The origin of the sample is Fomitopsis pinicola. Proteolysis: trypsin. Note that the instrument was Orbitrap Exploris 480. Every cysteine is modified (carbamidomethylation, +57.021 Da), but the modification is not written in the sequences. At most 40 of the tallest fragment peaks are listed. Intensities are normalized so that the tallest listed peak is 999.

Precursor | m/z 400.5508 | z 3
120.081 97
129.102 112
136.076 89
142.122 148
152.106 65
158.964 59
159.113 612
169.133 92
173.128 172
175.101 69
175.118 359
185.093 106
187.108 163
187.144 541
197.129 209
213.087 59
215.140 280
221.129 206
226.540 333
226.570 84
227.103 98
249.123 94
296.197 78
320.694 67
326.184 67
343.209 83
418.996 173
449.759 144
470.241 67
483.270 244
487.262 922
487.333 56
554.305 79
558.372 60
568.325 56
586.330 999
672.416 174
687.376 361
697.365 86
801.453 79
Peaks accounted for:
a2: 159.113
y1: 175.118
b2: 187.108
y8^2: 449.759
y4: 487.333
y5: 558.372
y6: 672.416
y7: 801.453
Leading candidate: SVDPENAALKR
Confidence in the match: secure, 99%
Monoisotopic mass: 1198.6306 Da
Error: -0.0 ppm
Backbone bonds with an ion: 7 of 10
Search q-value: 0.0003
Source protein: hydroxyacylglutathione hydrolase (FOMPIDRAFT_1026827, S8FXU4)
Precursor neutral mass: 1198.631 Da